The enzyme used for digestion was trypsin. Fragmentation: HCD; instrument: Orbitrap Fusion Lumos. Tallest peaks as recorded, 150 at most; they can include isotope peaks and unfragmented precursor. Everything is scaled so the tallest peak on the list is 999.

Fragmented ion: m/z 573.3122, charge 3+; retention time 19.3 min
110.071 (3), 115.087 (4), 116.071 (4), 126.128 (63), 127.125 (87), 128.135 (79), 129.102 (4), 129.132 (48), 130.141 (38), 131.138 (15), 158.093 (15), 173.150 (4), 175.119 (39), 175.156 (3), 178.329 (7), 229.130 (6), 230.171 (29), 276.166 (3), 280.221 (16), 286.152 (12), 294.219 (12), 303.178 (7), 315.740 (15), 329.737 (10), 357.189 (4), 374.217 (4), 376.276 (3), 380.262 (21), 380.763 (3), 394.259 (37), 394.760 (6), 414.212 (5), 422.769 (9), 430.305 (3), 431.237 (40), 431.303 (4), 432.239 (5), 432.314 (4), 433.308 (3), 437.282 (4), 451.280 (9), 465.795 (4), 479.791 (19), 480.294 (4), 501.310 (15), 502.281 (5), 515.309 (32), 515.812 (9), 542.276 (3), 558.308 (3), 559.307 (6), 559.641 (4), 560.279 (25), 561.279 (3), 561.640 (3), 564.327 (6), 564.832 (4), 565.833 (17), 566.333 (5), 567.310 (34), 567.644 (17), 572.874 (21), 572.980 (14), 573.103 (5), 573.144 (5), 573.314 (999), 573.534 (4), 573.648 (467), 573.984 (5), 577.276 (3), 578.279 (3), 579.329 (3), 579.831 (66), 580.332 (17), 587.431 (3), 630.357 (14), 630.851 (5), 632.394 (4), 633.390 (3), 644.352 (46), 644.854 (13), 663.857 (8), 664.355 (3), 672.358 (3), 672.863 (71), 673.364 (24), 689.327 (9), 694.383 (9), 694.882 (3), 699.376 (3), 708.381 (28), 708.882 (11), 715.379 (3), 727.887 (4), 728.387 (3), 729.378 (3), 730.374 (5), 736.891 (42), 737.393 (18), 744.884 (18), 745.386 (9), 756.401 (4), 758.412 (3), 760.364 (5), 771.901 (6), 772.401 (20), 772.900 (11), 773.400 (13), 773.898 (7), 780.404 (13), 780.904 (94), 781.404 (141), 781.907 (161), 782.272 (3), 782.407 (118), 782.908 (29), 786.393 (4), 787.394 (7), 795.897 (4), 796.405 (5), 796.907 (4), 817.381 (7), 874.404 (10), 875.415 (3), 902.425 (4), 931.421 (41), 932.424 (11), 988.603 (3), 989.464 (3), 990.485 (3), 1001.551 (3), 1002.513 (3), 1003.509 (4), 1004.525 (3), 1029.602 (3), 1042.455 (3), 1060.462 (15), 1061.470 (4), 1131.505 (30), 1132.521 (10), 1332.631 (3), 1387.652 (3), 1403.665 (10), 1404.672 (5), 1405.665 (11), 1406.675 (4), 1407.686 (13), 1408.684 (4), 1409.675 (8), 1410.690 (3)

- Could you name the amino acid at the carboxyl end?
  R, arginine.

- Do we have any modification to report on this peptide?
  Yes; a TMT 6/10/11-plex tag on the N-terminus and a TMT 6/10/11-plex tag on K1.

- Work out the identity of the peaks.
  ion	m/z
y1 +R	175.119
y3 +GA	303.178
y4 +A	374.217
y5 +G	431.237
y6 +E	560.279
y7 +E	689.327
y8 +A	760.364
y9 +G	817.381
y10 +G	874.404
y11 +G	931.421
y12 +E	1060.462
y13 +A	1131.505
b1 +[TMT6plex]-K[TMT6plex]	587.431
b1^2	294.219
b2^2 +A	329.737
b3^2 +E	394.259
b4^2 +G	422.769
b5^2 +G	451.280
b6^2 +G	479.791
b7 +A	1029.602
b7^2	515.309
b8^2 +E	579.831
b9^2 +E	644.352
b10^2 +G	672.863
b11^2 +A	708.381
b12^2 +G	736.891
y1-NH3	158.093
y2-NH3	229.130
y3-NH3	286.152
y4-NH3	357.189
y5-NH3	414.212
y12-H2O	1042.455
b10-H2O^2	663.857
b11-H2O^2	699.376
b12-H2O^2	727.887
precursor-H2O^3	567.310
precursor^3	573.314
cleaved tag	230.171
reporter	126.128
reporter	127.125
reporter	128.135
reporter	129.132
reporter	130.141
reporter	131.138
b3^2 M+1	394.760
y5 M+1	432.239
b6^2 M+1	480.294
b7^2 M+1	515.812
y6 M+1	561.279
precursor-H2O^3 M+1	567.644
precursor^3 M+1	573.648
precursor^3 M+2	573.984
b8^2 M+1	580.332
b9^2 M+1	644.854
b10-H2O^2 M+1	664.355
b10^2 M+1	673.364
b11^2 M+1	708.882
b12-H2O^2 M+1	728.387
b12^2 M+1	737.393
y10 M+1	875.415
y11 M+1	932.424
y12 M+1	1061.470

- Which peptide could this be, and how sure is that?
  [TMT6plex]-K[TMT6plex]AEGGGAEEGAGAR - 99%

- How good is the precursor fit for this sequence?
  Theory gives m/z 573.3126; the error is then -0.7 ppm.

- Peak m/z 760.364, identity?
  The identity of the m/z 760.364 peak is y8: the last 8 residues (AEEGAGAR), charge 1+.

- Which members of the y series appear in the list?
  y1, y3, y4, y5, y6, y7, y8, y9, y10, y11, y12 and y13.

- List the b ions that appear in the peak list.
  b1, b2, b3, b4, b5, b6, b7, b8, b9, b10, b11 and b12.